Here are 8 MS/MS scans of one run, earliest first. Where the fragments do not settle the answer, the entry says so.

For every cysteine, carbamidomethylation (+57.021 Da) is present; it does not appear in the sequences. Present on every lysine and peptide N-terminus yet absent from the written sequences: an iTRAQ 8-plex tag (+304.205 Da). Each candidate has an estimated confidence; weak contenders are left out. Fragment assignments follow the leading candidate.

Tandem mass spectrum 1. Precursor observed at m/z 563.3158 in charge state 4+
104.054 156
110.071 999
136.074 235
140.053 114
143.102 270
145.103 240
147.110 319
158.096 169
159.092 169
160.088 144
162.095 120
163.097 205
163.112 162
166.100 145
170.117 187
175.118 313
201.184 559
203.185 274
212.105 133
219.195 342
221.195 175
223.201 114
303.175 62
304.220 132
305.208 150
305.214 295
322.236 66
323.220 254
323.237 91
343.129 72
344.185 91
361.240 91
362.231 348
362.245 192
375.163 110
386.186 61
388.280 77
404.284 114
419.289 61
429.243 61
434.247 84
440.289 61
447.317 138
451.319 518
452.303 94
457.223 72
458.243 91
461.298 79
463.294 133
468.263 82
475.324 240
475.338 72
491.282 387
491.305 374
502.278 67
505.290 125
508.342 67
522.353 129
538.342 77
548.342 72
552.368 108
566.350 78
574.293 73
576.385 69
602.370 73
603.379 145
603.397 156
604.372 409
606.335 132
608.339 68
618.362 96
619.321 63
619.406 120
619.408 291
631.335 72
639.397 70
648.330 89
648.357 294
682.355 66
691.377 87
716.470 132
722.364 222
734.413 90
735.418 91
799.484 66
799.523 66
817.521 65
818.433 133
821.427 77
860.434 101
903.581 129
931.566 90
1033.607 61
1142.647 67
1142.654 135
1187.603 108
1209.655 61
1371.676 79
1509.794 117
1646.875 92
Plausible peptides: unknown

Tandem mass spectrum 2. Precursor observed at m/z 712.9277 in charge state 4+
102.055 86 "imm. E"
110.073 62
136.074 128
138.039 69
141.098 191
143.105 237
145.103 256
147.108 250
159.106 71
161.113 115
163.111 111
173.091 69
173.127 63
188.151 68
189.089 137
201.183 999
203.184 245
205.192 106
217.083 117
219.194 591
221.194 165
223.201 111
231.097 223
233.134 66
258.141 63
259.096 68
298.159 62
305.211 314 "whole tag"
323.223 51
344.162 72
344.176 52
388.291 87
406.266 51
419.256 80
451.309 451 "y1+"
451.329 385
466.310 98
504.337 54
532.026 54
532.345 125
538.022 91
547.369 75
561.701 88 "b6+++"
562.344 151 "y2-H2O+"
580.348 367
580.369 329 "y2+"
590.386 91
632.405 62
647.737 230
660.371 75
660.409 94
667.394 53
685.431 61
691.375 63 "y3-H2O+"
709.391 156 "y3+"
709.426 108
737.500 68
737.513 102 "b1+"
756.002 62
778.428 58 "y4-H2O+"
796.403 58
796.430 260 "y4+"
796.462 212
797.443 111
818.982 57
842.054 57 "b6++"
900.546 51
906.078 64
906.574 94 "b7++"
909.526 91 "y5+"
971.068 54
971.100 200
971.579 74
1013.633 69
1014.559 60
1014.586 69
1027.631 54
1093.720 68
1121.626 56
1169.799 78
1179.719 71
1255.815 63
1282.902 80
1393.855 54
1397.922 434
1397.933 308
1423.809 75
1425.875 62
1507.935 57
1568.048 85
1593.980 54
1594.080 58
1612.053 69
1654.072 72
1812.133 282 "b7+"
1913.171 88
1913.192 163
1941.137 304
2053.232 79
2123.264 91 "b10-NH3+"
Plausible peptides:
1. KLTKLWEQLSEEK (prob. 0.85)

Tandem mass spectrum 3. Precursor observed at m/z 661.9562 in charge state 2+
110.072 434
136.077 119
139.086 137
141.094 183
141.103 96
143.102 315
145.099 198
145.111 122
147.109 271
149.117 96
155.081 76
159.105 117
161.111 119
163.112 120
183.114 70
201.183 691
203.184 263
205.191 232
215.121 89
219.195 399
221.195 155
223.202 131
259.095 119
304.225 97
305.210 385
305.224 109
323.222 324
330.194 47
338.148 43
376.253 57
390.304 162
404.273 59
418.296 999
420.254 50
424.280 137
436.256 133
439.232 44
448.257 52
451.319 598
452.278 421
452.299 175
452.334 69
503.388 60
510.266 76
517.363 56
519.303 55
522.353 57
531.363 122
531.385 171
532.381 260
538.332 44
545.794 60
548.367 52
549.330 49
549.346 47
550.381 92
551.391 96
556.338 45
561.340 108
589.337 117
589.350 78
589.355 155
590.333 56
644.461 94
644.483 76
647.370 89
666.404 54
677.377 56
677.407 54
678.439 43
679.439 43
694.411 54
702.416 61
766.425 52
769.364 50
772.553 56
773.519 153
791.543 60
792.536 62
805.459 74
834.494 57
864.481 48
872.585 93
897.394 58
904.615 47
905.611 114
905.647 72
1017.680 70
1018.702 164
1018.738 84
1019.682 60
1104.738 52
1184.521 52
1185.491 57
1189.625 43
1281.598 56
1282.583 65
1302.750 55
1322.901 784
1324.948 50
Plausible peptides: none found

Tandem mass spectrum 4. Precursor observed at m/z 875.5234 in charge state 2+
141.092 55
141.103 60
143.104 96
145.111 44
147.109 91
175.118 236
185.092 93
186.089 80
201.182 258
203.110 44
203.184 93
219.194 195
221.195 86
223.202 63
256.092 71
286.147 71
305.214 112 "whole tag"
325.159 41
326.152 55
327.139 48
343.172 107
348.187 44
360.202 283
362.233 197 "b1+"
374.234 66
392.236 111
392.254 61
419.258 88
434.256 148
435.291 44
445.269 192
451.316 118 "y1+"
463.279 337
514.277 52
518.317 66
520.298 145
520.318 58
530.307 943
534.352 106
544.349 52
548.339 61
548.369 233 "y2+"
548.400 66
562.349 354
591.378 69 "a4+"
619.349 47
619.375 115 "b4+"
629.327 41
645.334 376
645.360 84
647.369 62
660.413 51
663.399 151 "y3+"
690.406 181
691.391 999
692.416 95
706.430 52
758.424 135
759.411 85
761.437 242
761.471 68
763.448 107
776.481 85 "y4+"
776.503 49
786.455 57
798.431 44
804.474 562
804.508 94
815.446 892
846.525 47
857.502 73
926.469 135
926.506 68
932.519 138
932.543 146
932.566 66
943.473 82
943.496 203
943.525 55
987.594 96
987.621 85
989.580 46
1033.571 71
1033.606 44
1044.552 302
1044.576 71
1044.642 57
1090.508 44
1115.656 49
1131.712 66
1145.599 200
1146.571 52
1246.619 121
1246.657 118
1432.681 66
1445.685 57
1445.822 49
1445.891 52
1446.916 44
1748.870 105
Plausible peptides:
1. GVASQQVLDPK (prob. 0.75)

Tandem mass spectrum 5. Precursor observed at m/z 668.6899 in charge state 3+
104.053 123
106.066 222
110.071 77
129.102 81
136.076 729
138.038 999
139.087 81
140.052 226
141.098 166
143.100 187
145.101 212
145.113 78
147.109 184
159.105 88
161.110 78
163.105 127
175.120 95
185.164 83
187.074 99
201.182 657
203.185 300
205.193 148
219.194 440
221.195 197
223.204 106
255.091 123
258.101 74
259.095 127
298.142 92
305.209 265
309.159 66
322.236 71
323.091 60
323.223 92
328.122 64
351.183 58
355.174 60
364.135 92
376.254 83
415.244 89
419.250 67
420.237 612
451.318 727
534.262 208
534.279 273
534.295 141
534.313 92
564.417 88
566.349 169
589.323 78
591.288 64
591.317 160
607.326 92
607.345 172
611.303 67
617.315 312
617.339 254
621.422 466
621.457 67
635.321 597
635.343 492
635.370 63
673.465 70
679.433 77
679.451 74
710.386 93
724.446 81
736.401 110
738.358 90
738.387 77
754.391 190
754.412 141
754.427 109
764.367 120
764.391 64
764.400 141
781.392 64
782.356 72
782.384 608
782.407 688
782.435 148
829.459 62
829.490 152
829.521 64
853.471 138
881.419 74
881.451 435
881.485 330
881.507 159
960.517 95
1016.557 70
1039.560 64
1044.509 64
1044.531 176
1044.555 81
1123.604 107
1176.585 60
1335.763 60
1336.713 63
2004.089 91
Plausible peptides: none found

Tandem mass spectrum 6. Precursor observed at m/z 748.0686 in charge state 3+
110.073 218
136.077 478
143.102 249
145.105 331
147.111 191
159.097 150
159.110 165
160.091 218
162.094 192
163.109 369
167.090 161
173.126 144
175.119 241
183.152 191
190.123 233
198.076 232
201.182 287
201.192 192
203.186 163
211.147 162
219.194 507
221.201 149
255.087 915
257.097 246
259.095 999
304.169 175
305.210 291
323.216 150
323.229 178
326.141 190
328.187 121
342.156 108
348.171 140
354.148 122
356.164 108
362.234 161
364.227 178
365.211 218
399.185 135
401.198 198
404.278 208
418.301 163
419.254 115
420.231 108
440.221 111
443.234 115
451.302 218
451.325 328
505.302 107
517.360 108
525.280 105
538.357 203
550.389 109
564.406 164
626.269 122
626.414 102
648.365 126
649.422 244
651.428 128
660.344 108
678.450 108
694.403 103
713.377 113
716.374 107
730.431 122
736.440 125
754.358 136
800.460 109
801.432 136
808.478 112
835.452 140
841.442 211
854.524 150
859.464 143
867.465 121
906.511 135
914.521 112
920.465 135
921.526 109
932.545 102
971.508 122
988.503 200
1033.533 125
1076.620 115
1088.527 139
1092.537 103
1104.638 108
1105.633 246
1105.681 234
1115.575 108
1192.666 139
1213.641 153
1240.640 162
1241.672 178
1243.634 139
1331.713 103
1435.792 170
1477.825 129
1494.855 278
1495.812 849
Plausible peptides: no reliable match

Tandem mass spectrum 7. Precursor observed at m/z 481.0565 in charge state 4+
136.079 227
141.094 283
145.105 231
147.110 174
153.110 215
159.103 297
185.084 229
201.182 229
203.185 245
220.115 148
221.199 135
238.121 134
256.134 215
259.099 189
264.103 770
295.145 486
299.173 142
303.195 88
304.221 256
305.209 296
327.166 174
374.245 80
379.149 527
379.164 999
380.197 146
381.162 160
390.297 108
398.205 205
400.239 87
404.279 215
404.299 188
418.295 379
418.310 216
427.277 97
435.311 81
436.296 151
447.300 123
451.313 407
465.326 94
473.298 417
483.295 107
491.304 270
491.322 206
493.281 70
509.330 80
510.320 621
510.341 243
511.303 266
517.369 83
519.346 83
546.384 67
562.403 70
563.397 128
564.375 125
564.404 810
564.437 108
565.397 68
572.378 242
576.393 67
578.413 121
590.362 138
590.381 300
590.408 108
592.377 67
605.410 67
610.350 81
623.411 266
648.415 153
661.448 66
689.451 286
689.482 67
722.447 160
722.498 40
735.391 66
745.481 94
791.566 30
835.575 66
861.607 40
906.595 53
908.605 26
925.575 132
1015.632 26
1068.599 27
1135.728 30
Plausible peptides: no peptide assigned

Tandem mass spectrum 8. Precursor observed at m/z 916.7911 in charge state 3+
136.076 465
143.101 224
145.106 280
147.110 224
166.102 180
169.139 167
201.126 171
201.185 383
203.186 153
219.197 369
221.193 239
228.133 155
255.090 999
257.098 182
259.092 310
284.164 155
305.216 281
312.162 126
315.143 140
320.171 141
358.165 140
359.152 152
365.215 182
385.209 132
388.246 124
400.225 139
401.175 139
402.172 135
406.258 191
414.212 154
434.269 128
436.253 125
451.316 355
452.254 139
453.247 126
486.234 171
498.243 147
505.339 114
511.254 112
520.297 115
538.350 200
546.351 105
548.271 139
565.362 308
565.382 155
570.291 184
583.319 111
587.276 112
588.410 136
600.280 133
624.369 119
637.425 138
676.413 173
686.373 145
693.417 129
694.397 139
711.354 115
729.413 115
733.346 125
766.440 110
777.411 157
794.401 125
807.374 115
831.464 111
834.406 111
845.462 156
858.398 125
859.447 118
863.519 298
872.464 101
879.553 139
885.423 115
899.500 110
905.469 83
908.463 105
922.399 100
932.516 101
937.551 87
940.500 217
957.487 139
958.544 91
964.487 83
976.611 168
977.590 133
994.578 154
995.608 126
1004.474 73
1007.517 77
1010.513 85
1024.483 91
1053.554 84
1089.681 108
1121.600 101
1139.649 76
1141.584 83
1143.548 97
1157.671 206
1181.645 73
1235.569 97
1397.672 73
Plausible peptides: unidentified

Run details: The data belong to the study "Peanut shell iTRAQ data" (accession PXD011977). Organism: Arachis hypogaea. Proteins were subjected to digestion with trypsin. Instrument for these spectra: TripleTOF 5600.